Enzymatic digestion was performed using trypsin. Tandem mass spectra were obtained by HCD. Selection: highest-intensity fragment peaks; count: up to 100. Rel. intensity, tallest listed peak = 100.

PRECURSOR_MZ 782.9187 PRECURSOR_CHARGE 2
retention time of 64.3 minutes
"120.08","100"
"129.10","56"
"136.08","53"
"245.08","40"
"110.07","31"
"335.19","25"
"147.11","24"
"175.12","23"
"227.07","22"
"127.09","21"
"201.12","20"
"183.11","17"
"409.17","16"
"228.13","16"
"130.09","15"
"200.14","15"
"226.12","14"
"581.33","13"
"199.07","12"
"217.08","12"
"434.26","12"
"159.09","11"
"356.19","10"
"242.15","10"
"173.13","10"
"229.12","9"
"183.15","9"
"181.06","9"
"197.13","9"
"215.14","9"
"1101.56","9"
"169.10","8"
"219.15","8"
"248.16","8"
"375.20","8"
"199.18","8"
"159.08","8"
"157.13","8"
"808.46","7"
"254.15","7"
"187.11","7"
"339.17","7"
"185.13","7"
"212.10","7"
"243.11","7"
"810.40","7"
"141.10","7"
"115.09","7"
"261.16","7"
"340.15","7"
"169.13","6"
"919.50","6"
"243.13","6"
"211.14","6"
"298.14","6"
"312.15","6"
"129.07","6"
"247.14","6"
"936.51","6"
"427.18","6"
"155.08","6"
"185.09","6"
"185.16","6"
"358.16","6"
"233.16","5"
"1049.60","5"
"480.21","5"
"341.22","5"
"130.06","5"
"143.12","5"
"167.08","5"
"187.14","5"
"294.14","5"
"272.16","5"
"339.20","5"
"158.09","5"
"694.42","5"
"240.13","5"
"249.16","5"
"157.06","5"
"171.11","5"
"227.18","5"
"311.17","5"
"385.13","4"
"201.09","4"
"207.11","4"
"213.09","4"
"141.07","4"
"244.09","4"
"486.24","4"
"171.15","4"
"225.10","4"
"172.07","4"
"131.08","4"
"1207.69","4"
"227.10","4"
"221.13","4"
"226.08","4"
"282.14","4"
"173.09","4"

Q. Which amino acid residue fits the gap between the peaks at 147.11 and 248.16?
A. It works out to 101.05, which fits threonine (T) (residue mass 101.05).

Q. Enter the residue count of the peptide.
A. Its length is 14 residues.

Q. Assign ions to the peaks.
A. 120.08 imm(F) | 129.10 y1-18 | 130.09 y1-17 | 147.11 y1 | 217.08 a2 | 227.07 b2-18 | 245.08 b2 | 248.16 y2 | 335.19 y3 | 340.15 b3-18 | 356.19 int. LQN | 358.16 b3 | 375.20 int. NLF | 427.18 b4-18 | 434.26 y4 | 581.33 y5 | 694.42 y6 | 808.46 y7 | 919.50 y8-17 | 936.51 y8 | 1049.60 y9

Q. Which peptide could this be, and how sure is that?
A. EDLSALQNLFVSTK 0.99